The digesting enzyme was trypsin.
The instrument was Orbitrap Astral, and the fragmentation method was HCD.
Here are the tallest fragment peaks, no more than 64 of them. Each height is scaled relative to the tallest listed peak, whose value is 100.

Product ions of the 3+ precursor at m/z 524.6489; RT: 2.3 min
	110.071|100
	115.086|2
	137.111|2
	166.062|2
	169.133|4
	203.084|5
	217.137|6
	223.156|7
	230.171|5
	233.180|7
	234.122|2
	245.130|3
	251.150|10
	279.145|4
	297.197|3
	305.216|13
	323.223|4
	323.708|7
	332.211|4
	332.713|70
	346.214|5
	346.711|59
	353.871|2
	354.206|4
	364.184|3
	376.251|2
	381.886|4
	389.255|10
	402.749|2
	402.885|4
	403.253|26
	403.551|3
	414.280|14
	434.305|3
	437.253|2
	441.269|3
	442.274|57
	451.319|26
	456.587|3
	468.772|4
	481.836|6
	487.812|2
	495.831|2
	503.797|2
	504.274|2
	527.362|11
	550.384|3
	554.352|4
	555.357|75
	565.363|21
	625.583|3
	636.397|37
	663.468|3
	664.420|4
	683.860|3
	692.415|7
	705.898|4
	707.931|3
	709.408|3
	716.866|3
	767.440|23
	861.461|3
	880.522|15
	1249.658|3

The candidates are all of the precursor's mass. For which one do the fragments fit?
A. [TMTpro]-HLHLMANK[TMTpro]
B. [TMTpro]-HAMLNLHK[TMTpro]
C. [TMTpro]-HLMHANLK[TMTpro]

A = [TMTpro]-HLHLMANK[TMTpro].

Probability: 99%
Ion assignments: imm(H) 110.071; internal MA 203.084; internal LM-CO 217.137; internal LH-CO 223.156; internal LM 245.130; internal LH 251.150; whole tag 305.216; b3^2 346.711; b4^2 403.253; a1 414.280; b1 442.274; y1 451.319; b5^2 468.772; a2 527.362; b2 555.357; y2 565.363; y3 636.397; a3 664.420; b3 692.415; y4 767.440; y5 880.522